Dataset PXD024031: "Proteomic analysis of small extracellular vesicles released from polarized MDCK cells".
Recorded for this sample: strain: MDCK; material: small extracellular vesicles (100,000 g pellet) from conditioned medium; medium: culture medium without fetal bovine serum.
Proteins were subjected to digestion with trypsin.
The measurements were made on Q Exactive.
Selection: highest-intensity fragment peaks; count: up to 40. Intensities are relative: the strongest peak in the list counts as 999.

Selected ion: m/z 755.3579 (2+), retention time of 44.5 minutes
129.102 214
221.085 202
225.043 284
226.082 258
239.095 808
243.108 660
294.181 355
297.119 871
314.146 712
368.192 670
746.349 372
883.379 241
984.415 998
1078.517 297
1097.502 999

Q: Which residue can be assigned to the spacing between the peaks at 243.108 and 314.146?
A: The distance between the peaks is 71.038, which fits the residue mass of alanine (A), 71.037.

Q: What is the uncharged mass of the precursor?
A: Multiplying (m/z − 1.00728) by 2 gives a neutral mass of 1508.701 Da.

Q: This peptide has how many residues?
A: 13 residues long.

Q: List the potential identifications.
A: QNAVLTEETDDFK
ID confidence: secure

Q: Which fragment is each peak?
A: 294.181 is y2, 883.379 is y7, 984.415 is y8, 1097.502 is y9, 243.108 is b2, 314.146 is b3, 129.102 is y1-H2O, 226.082 is b2-NH3, 297.119 is b3-NH3, 746.349 is prec-H2O(2+)

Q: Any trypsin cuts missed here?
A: No missed cleavages.

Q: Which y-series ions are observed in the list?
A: y2, y7, y8 and y9.